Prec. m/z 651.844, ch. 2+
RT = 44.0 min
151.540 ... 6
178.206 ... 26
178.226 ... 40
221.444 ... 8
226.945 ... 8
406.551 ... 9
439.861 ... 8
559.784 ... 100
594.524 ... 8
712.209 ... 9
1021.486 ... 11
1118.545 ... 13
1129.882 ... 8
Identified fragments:
ion	m/z
y8	1021.486
y9 +P	1118.545
y9(2+)	559.784
Peptide: LAPGEK[GG]AAFER
Confidence: 0.60
Close rivals: nothing close

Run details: Taxon: Homo sapiens. Experimental condition: strain: HEK293T; material: cells; genotype: mysterin RING finger and RZ finger mutant (H4014N/H4509A) overexpression; extract: K-ε-GG ubiquitin remnant peptide enrichment. Proteolysis: trypsin. Instrument: Orbitrap Fusion Lumos; fragmentation: HCD.